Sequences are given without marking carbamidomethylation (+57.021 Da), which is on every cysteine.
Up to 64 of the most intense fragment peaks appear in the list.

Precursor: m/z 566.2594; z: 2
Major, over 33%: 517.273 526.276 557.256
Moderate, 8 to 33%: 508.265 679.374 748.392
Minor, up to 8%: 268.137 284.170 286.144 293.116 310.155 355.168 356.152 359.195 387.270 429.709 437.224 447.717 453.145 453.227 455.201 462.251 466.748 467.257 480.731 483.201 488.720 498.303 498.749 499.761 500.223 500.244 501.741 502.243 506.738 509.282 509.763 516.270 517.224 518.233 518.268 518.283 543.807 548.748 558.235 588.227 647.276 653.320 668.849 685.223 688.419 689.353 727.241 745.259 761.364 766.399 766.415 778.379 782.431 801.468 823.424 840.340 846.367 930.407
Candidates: {"ERS[+79.9663]YELVR": "99%"}
Modifications: phosphorylation on S3; Elemental formula: C45H75N14O18P; Calculated mass: 1130.5121 Da; Bonds covered: 4 of 7; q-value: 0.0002; Source protein: Lysine-specific demethylase 5B (KDM5B, Q9UGL1); Location: 1454-1461; Organism: Homo sapiens; Neutral mass: 1130.504 Da; Order not fixed by the main ion series: Y4-E5, L6-R8
Ion assignments: y3 387.27 | y5 679.37 | y6 846.37 | y7(2+) 501.74 | b3 453.15 | b5 745.26 | y4-18 498.30 | y6-98 748.39 | b2-18 268.14 | b3-98 355.17 | b4-98 518.23 | b5-98 647.28 | b5-18 727.24 | b6-18 840.34 | precursor-98(2+) 517.27 | precursor-18(2+) 557.26 | y7(2+) M+1 502.24

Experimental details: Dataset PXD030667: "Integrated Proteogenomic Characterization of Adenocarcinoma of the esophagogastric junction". organism=Homo sapiens. Proteins were digested with trypsin. Acquisition was done on autoflex.